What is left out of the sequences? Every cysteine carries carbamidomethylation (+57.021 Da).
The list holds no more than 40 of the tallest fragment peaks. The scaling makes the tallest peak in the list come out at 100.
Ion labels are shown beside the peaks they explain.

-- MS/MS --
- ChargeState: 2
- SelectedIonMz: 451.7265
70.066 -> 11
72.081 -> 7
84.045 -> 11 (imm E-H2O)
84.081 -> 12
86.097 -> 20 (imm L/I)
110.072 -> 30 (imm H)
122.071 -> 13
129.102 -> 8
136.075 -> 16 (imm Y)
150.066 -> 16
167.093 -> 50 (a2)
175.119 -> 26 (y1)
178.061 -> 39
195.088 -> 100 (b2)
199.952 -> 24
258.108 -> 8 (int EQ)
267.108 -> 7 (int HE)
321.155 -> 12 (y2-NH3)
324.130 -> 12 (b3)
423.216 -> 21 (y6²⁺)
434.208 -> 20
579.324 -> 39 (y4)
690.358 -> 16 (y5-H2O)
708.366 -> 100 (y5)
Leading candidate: GHEQIYR, probability 98%
Mods: none; Observed mass: 901.438 Da

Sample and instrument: The biological source of the sample is Rattus norvegicus. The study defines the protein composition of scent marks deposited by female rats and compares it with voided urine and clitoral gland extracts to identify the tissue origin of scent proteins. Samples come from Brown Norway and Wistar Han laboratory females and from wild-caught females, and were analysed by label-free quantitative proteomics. Conditions of this sample: method: nanoLC-MS/MS, data-dependent acquisition, label-free. For digestion, trypsin was used.